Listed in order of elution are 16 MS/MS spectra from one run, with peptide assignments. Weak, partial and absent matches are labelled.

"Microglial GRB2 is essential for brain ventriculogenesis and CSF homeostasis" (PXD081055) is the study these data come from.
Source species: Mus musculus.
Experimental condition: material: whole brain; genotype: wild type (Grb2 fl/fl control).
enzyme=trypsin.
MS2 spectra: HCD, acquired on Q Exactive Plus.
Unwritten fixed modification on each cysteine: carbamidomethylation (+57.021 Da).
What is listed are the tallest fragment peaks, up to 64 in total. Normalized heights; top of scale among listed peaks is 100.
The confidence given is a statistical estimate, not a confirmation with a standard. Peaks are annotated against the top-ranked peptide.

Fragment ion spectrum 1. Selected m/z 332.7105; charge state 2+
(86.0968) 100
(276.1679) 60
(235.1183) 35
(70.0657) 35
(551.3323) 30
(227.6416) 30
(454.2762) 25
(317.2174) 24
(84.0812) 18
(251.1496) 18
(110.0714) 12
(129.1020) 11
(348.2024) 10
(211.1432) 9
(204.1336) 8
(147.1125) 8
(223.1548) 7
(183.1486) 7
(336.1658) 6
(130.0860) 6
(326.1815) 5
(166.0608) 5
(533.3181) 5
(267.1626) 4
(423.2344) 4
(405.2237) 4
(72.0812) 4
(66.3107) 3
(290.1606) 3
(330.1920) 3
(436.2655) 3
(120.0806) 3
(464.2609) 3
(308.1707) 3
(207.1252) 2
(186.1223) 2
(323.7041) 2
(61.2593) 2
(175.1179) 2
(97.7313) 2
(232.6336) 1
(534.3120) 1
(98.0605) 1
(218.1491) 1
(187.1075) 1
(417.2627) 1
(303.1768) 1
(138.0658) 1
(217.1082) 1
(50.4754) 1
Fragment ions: no assignments
First choice: not identified
Measured neutral mass: 663.406 Da

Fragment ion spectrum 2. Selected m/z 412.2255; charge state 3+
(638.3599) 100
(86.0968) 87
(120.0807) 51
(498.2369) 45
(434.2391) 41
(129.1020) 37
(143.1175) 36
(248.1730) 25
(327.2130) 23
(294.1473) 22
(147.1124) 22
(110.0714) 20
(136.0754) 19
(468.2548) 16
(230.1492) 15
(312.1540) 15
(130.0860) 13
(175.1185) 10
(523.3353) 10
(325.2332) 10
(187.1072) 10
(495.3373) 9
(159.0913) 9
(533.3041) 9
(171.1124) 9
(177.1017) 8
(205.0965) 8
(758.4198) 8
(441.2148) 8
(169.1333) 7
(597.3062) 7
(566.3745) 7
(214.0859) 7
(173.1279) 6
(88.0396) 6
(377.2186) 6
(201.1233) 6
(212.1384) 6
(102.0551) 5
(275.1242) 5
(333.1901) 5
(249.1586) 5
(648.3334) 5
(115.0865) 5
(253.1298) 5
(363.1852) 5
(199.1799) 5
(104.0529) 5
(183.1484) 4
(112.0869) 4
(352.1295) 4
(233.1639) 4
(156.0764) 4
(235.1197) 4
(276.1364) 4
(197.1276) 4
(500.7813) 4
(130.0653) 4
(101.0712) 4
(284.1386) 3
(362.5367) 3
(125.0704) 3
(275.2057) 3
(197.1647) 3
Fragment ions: no assignments
First choice: no reliable match
Measured neutral mass: 1233.655 Da

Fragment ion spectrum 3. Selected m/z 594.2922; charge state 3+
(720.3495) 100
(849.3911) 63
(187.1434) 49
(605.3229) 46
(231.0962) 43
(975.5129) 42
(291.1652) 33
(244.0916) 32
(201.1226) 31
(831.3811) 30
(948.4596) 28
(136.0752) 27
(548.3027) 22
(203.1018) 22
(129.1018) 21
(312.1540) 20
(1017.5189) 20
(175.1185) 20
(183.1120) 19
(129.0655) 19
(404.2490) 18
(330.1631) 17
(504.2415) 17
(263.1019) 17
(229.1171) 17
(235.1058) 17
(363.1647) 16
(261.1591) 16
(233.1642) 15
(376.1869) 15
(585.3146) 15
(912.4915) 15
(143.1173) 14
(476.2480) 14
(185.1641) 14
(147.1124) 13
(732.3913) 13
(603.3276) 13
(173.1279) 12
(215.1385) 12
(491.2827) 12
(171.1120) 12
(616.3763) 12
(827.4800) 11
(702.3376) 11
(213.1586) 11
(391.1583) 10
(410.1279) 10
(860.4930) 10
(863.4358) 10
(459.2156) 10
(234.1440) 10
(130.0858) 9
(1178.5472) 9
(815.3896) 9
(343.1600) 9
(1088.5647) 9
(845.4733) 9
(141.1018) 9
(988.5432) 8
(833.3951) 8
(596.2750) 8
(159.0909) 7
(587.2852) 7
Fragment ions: no assignments
First choice: unidentified
Measured neutral mass: 1779.855 Da

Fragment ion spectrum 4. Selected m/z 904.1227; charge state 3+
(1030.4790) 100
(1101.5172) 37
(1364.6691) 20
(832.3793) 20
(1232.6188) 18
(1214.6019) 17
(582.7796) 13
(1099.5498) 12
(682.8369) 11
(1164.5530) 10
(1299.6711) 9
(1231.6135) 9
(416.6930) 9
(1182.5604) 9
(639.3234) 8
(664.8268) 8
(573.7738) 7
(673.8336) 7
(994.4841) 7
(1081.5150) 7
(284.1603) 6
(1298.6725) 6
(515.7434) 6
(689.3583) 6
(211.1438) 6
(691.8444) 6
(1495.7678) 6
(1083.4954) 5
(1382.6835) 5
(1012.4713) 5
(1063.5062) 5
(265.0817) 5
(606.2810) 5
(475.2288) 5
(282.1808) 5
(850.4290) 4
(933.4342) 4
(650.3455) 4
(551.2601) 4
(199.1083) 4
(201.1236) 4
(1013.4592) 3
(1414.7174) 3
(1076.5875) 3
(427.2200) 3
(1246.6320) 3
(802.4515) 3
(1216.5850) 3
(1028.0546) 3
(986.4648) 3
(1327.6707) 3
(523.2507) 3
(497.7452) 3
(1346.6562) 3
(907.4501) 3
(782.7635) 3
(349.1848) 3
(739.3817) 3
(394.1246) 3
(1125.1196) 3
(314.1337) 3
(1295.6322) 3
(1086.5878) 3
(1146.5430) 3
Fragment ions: no assignments
First choice: none found
Measured neutral mass: 2709.346 Da

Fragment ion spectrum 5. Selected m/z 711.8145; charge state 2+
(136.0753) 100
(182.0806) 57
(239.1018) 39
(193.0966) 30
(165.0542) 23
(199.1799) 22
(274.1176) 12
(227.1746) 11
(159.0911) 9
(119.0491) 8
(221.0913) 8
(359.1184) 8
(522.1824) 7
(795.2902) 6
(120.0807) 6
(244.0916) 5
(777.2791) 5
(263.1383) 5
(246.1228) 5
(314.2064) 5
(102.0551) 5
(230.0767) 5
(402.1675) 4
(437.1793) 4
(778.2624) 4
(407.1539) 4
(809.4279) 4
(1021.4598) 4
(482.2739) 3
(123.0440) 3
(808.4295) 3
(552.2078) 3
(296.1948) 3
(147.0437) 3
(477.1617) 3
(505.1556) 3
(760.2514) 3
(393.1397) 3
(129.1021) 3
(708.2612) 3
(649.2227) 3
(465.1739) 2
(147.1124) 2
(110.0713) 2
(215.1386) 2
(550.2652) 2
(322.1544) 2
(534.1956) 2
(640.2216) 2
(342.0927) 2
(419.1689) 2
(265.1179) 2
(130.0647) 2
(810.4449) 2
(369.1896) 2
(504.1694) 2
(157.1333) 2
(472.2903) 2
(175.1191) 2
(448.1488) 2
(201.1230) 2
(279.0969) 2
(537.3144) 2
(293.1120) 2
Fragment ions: no assignments
First choice: no peptide assigned
Measured neutral mass: 1421.614 Da

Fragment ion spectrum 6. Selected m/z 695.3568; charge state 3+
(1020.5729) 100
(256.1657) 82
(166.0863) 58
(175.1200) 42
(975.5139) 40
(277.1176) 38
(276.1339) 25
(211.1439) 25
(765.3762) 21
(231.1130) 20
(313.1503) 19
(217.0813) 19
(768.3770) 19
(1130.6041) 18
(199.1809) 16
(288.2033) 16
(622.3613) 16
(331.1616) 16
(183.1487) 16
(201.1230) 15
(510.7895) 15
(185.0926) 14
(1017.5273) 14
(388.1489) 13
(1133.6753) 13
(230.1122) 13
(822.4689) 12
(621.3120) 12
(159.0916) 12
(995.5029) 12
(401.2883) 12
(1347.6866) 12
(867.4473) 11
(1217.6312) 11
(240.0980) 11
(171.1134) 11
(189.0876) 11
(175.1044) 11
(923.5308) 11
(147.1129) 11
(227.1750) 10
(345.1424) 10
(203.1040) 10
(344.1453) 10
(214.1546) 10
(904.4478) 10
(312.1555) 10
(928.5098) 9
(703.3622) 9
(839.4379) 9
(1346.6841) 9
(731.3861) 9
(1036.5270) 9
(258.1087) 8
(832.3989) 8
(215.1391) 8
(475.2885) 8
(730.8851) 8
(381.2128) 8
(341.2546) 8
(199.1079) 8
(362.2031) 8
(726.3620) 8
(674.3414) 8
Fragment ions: no assignments
First choice: no reliable match
Measured neutral mass: 2083.049 Da
Several fragments fit a peptide of similar m/z: AAILPTSIFLTNK (2+), giving 147.1129: y1; 256.1657: b3; 362.2031: y3; 475.2885: y4; 822.4689: y7; 1020.5729: y9

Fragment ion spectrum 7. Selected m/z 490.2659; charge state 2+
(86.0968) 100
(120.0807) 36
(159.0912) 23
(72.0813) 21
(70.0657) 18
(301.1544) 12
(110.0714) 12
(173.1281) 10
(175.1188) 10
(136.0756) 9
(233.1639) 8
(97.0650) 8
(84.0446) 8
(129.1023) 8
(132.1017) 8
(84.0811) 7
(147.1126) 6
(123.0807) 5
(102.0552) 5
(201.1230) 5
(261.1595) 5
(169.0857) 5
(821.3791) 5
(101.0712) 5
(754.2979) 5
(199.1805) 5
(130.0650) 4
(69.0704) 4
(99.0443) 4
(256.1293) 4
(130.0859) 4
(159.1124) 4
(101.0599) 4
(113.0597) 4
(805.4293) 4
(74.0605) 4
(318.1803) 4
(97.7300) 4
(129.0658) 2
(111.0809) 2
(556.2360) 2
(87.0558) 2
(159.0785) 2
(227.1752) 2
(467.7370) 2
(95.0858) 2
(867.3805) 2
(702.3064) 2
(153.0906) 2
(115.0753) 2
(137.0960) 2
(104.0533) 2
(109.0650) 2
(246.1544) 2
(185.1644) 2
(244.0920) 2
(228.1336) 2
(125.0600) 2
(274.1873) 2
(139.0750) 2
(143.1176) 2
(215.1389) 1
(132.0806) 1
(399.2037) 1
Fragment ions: no assignments
First choice: none found
Measured neutral mass: 978.517 Da

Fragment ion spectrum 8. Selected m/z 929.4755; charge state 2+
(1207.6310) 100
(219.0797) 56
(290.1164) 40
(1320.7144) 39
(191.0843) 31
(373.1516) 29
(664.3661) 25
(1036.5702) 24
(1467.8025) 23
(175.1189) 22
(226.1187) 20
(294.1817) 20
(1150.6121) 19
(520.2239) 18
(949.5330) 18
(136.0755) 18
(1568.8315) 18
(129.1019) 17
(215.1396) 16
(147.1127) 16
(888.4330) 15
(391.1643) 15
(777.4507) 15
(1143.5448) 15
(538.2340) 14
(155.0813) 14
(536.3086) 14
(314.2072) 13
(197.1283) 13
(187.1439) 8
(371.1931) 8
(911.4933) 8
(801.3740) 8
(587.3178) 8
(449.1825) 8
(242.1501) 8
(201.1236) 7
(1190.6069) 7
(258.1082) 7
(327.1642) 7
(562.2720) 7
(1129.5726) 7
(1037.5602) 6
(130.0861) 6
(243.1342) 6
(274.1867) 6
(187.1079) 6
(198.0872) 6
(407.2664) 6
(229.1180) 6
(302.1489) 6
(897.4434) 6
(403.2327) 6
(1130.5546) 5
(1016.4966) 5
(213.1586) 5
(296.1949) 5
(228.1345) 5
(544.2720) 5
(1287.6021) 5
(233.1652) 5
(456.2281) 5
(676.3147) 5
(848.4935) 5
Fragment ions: no assignments
First choice: unassigned
Measured neutral mass: 1856.936 Da

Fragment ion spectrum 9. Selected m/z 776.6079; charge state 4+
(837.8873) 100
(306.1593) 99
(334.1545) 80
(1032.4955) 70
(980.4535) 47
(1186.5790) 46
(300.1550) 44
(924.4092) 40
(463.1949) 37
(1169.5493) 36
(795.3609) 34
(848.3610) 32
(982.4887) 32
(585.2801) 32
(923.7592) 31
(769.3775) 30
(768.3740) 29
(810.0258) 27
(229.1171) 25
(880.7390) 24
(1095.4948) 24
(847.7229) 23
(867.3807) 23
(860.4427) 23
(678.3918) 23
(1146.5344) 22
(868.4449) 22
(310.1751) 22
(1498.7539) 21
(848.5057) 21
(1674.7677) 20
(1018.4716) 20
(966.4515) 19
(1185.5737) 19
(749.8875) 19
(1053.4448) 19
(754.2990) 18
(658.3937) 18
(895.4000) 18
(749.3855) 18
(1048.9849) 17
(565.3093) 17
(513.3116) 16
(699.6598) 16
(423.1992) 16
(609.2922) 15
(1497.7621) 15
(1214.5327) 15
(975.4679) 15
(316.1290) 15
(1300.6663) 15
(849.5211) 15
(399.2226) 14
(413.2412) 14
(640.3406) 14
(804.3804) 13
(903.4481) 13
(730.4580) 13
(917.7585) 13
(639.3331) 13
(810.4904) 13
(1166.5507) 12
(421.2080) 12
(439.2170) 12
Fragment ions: no assignments
First choice: not identified
Measured neutral mass: 3102.402 Da
Several fragments fit a peptide of similar m/z: LGEIVTTIPTIGFNVETVEYK (3+), giving 300.1550: b3; 310.1751: y2; 413.2412: b4; 439.2170: y3; 639.3331: y5; 768.3740: y6; 1185.5737: y10

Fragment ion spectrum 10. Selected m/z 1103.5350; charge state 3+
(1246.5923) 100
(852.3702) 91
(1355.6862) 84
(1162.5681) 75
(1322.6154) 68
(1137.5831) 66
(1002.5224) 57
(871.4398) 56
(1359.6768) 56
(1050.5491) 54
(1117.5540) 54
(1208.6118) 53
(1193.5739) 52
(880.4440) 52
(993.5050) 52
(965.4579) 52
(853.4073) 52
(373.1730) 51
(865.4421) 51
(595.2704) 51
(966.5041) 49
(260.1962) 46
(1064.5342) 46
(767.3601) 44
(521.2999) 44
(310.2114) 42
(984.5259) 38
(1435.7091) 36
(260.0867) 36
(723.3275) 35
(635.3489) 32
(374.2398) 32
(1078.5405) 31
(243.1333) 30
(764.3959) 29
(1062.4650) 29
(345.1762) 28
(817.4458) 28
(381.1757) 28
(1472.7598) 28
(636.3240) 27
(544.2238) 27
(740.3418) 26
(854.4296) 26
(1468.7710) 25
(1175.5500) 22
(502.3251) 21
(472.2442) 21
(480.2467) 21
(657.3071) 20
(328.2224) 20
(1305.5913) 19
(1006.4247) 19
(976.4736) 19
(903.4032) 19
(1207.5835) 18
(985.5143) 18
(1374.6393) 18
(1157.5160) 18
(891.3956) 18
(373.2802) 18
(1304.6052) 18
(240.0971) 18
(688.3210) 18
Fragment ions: no assignments
First choice: unidentified
Measured neutral mass: 3307.583 Da

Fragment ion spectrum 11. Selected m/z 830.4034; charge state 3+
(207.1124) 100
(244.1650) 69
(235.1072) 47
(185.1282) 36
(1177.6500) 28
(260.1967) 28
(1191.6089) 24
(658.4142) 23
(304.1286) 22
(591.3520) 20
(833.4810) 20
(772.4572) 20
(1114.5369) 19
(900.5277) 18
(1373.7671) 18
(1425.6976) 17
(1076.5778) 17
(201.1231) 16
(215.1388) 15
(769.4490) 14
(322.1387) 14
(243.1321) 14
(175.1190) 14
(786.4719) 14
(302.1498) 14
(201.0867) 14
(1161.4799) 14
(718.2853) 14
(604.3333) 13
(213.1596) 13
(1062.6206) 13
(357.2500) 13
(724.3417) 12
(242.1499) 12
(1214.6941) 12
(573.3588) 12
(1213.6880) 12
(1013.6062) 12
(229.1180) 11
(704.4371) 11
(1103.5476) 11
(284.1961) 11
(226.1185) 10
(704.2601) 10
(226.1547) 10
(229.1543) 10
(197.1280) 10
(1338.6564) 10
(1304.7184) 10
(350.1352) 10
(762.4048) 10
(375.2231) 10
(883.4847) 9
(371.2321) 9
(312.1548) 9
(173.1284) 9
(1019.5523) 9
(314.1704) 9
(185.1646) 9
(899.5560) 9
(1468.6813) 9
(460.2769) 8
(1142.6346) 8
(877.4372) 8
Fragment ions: no assignments
First choice: unidentified
Measured neutral mass: 2488.188 Da
Several fragments fit a peptide of similar m/z: LEGDSTDLSDQIAELQAQIAELK (3+), giving 243.1321: b2; 260.1967: y2; 460.2769: y4; 573.3588: y5; 718.2853: b7; 772.4572: y7; 1142.6346: y10

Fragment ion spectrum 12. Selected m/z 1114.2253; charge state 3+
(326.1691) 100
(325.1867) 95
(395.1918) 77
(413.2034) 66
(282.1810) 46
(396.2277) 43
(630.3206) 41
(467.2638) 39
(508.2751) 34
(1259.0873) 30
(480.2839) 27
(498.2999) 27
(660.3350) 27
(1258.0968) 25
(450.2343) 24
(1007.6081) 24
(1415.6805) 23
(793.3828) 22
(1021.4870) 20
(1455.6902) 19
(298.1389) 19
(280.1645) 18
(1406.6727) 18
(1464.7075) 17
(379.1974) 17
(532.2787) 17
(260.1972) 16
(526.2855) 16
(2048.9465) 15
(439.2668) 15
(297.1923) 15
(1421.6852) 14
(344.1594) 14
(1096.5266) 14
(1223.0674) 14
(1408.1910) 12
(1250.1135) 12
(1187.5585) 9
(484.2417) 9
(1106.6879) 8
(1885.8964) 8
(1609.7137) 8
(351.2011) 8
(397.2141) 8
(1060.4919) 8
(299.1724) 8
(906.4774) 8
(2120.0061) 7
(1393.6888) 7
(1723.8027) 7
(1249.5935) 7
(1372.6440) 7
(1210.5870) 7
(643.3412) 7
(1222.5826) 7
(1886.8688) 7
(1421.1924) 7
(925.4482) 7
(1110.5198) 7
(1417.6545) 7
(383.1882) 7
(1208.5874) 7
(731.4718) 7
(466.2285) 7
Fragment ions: no assignments
First choice: no peptide assigned
Measured neutral mass: 3339.654 Da

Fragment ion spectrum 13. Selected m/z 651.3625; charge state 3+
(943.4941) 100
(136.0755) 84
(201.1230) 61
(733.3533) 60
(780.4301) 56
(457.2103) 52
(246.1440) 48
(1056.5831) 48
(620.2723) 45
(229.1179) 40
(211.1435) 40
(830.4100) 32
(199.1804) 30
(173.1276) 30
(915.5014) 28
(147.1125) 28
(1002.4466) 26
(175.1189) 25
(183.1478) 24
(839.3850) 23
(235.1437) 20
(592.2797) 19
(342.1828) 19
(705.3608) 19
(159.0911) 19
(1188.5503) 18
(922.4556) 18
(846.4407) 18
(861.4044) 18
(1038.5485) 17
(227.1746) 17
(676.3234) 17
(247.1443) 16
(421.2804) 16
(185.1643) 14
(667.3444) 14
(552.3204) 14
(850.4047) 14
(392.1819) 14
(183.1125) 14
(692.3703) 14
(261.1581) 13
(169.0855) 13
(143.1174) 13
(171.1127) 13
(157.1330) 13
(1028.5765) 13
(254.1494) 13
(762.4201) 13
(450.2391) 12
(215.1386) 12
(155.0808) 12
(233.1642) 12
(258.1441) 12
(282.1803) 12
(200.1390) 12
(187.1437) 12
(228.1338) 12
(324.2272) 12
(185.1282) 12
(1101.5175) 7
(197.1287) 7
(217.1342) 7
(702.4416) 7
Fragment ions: no assignments
First choice: no confident match
Measured neutral mass: 1951.066 Da

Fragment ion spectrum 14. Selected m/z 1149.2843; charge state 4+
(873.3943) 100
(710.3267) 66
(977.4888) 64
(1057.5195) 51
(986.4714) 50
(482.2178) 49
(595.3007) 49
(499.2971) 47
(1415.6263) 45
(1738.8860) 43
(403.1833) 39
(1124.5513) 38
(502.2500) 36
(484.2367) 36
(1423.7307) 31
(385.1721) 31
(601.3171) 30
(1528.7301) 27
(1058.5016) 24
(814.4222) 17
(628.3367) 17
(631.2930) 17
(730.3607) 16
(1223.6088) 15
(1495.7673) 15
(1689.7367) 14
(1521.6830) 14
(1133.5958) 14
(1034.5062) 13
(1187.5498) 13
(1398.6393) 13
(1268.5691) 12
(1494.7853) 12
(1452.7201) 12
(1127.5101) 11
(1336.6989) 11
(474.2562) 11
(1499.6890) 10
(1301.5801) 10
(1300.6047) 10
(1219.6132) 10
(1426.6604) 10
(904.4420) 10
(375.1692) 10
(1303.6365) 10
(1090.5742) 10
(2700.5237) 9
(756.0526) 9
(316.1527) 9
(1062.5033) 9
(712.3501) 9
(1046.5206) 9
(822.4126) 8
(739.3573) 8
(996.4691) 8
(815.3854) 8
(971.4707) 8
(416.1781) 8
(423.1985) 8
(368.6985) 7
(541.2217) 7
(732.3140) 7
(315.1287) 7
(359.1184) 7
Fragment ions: no assignments
First choice: no reliable match
Measured neutral mass: 4593.108 Da

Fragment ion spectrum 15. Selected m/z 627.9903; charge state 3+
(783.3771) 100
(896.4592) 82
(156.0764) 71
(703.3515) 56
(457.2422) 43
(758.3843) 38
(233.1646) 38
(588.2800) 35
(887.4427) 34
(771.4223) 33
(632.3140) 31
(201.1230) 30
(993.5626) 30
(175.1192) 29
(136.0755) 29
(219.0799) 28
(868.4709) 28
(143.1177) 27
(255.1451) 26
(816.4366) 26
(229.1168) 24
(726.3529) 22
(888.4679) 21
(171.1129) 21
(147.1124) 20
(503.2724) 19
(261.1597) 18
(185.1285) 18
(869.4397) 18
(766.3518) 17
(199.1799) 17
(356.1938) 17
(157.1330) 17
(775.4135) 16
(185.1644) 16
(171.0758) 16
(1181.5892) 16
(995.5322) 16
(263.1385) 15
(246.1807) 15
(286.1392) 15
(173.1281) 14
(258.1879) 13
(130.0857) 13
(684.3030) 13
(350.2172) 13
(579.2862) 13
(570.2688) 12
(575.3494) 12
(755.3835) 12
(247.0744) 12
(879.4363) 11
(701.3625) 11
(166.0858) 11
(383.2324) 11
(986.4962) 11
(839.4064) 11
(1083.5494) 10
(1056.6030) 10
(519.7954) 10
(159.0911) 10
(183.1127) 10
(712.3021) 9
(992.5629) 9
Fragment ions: no assignments
First choice: not identified
Measured neutral mass: 1880.949 Da

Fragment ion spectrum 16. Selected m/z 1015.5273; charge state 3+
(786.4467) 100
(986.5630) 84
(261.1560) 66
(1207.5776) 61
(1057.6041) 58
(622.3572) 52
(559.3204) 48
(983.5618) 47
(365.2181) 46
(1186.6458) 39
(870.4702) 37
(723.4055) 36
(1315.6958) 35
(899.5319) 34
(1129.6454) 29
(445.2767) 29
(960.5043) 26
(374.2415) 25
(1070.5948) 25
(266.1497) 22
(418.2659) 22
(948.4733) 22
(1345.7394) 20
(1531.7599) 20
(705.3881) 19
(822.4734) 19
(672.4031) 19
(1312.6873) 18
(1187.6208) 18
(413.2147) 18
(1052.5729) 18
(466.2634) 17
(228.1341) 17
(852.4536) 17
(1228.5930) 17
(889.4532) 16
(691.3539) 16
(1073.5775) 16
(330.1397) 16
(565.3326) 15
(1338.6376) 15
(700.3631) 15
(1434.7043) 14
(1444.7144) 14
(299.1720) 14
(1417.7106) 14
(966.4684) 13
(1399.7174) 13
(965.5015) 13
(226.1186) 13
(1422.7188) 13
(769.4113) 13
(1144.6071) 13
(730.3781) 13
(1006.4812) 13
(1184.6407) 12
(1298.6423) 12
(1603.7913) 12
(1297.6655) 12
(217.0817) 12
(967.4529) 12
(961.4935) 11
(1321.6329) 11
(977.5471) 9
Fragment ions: no assignments
First choice: not identified
Measured neutral mass: 3043.560 Da
Several fragments fit a peptide of similar m/z: TVPPAVTGVTFLSGGQSEEEASINLNAINK (3+), giving 261.1560: y2; 374.2415: y3; 445.2767: y4; 466.2634: b5; 559.3204: y5; 565.3326: b6; 672.4031: y6; 723.4055: b8; 786.4467: y7; 822.4734: b9; 899.5319: y8; 986.5630: y9; 1057.6041: y10; 1070.5948: b11; 1186.6458: y11; 1531.7599: y14